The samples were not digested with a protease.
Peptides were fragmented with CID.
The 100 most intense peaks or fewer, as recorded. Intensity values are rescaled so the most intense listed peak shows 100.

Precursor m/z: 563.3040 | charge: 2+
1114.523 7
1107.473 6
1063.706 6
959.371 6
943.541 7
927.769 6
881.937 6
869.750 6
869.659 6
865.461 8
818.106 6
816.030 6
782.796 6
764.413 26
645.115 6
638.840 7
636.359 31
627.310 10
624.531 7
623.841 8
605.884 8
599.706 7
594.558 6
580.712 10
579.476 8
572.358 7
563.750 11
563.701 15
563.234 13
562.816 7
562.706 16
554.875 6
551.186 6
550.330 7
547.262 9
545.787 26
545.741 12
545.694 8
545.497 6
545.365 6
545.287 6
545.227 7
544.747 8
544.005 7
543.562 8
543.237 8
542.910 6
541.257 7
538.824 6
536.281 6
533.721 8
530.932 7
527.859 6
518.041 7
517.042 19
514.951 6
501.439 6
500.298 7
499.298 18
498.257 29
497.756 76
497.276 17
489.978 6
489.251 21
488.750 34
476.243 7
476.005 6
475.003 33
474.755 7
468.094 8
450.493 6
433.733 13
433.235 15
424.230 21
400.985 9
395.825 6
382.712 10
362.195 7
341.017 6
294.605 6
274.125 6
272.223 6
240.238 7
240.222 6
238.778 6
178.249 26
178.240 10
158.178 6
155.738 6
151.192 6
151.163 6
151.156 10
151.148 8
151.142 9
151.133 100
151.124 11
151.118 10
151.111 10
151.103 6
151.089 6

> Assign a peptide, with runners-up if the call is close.
TRLQHQTEL
Chance of being right: 99%

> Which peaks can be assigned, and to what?
b8^2 (497.76) | b8-H2O^2 (488.75) | b5 (636.36) | b8^2 13C (498.26) | b6 (764.41) | b7-H2O^2 (424.23) | b8-H2O^2 13C (489.25) | b4 (499.30) | b7^2 (433.24) | b7^2 13C (433.73) | y5 (627.31) | b6^2 (382.71) | b7 (865.46) | y3 (362.20) | b4 13C (500.30)

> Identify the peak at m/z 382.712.
Ion: b6^2. m/z: 382.712. Corresponds to the first 6 residues (TRLQHQ), charge 2+.

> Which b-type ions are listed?
b4, b5, b6, b7 and b8.

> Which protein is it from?
Serine/threonine-protein kinase TAO2 (TAOK2, Q9UL54), residues 706 to 714.

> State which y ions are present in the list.
y3 and y5.